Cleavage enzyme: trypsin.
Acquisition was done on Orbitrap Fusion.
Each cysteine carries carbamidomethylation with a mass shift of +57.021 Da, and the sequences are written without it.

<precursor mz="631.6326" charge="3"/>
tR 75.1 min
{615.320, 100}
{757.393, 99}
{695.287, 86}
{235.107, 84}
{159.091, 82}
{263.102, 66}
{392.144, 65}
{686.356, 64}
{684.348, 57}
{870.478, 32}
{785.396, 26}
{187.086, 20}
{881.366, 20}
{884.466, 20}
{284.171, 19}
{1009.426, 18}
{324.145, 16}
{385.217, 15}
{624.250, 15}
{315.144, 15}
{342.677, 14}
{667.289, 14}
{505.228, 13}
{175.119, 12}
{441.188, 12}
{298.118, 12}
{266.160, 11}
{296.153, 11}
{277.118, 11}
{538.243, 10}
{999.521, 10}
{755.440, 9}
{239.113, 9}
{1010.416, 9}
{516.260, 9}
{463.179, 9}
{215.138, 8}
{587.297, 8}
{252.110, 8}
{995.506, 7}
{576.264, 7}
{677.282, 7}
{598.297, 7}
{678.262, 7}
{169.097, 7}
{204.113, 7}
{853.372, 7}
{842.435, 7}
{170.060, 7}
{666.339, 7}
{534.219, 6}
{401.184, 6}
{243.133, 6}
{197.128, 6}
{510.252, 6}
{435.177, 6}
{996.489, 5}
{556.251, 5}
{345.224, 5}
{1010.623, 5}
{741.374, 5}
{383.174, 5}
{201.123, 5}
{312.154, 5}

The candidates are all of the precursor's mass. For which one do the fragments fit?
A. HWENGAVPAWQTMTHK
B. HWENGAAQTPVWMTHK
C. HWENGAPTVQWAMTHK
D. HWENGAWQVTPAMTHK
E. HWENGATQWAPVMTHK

Answer: D

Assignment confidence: 99%
Assignments: 284.171 y2 | 385.217 y3 | 516.260 y4 | 587.297 y5 | 684.348 y6 | 342.677 y6^2 | 785.396 y7 | 884.466 y8 | 324.145 b2 | 624.250 b5 | 695.287 b6 | 881.366 b7 | 441.188 b7^2 | 1009.426 b8 | 266.160 y2-H2O | 666.339 y6-H2O | 995.506 y9-NH3 | 435.177 b3-H2O | 677.282 b6-H2O | 678.262 b6-NH3 | 296.153 a2 | 667.289 a6 | 853.372 a7 | 315.144 GAW internal | 401.184 TPAM internal | 538.243 PAMTH internal | 159.091 immonium W